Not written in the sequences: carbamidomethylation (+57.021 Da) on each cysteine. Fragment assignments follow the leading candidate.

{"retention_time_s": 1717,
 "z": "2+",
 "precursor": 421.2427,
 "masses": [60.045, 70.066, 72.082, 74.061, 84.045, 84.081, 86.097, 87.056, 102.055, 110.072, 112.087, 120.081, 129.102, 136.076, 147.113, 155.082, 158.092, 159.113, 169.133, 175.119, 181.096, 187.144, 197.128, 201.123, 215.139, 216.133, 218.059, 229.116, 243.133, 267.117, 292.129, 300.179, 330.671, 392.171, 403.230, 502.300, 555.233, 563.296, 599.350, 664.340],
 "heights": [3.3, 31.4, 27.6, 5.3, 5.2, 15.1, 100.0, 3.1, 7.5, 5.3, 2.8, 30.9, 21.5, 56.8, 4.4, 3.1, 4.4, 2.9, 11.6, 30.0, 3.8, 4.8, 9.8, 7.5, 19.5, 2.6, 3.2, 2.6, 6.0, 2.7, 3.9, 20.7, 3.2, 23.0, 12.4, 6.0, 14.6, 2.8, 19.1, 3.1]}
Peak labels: 175.12 -> y(1); 403.23 -> y(3); 502.30 -> y(4); 599.35 -> y(5); 300.18 -> y(5) 2+; 243.13 -> b(2); 158.09 -> y(1)-NH3; 215.14 -> a(2); 169.13 -> internal PV-CO; 197.13 -> internal PV; 201.12 -> internal ID-CO; 229.12 -> internal ID; 70.07 -> immonium P; 72.08 -> immonium V; 84.05 -> immonium E-H2O; 86.10 -> immonium L/I; 102.06 -> immonium E; 112.09 -> immonium R-NH3
Ranking:
* LEPVIDR | 0.90
Modifications: none
Monoisotopic mass: 840.4705 Da
Backbone bonds with an ion: 4 of 6
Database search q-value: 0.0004
From protein: Oxidoreductase, zinc-binding dehydrogenase family (MXAN_2282, Q1DA20)
Precursor neutral mass: 840.471 Da

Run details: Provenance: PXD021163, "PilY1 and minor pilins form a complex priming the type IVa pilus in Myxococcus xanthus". Derived from Myxococcus xanthus DK 1622. Cleaved with trypsin. The measurements were made on Q Exactive.